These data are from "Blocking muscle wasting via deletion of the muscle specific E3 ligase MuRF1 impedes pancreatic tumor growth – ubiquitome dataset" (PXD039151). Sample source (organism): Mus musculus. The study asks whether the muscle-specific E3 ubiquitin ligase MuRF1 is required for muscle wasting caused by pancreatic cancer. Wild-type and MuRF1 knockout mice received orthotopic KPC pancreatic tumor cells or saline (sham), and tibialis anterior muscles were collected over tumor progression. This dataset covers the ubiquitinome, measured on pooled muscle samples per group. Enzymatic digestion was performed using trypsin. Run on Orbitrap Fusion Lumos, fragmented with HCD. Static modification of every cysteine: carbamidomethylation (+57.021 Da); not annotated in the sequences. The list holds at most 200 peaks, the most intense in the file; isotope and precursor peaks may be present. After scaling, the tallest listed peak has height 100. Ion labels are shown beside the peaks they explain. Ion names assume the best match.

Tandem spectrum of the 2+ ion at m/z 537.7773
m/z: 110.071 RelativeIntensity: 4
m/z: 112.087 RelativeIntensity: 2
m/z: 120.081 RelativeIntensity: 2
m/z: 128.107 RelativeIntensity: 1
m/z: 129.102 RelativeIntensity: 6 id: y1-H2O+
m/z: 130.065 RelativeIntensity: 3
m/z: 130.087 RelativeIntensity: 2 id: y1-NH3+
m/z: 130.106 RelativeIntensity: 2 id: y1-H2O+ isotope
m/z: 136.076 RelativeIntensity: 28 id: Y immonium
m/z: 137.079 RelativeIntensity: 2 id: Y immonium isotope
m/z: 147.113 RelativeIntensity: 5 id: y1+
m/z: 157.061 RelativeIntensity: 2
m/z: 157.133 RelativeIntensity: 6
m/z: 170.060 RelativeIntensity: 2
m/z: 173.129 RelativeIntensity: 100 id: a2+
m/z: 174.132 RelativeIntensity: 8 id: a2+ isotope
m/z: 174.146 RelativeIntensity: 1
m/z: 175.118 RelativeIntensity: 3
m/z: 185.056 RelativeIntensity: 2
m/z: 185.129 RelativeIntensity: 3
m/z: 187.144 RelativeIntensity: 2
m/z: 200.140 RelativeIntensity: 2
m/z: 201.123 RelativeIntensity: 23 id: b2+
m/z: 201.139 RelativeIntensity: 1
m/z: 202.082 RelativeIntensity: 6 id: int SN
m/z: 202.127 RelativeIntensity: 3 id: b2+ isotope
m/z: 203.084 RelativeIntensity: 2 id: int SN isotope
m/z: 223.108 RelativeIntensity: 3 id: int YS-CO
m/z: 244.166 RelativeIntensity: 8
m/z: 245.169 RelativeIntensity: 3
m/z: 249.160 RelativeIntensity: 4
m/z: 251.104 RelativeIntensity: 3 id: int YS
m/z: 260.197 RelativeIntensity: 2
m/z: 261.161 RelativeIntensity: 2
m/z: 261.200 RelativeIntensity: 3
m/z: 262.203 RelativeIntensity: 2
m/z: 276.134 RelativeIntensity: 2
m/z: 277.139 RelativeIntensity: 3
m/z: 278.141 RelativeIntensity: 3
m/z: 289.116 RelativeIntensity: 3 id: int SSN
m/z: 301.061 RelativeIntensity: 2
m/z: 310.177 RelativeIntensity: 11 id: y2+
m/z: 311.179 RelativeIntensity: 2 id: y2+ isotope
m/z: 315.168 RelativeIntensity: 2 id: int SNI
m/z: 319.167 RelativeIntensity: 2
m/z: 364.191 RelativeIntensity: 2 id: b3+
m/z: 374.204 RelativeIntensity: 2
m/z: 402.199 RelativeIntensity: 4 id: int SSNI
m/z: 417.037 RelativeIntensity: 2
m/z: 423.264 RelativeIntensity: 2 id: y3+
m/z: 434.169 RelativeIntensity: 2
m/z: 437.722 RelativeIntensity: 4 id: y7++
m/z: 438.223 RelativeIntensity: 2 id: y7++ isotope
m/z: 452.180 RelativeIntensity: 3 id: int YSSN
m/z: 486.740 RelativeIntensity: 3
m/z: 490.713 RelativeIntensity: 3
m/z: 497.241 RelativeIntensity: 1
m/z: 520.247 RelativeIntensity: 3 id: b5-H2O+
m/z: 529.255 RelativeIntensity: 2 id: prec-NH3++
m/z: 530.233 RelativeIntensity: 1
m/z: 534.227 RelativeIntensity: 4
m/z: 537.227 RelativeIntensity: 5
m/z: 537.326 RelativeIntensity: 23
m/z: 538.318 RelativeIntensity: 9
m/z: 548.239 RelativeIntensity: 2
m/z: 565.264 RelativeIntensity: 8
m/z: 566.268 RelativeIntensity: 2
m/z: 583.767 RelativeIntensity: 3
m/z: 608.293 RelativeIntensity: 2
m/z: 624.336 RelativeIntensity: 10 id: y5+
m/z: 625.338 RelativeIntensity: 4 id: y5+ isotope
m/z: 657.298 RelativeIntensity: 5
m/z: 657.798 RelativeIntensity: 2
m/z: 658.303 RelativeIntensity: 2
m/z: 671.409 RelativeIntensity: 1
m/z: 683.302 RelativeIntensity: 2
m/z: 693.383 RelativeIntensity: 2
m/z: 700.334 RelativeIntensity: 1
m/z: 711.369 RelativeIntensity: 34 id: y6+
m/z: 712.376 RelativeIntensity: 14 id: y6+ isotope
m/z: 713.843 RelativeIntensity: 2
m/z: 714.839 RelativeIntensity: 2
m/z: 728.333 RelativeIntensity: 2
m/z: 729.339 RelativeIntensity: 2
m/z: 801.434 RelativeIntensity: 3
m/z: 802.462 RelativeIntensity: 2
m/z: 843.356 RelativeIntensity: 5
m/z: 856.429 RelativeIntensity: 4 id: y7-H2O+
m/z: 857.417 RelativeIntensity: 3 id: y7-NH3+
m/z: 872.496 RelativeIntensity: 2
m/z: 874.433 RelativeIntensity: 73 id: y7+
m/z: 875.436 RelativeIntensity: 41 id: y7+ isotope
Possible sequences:
1. SLYSSNIYK 0.99
PTMs: none
Formula: C49H75N11O16
Monoisotopic mass: 1073.5393 Da
Precursor error: +0.7 ppm
Cleavages seen: 6 of 8
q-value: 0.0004
Protein: Nebulin (Neb, A0A571BF58)
Protein positions: 5421-5429
Taxon: Mus musculus
Observed mass: 1073.540 Da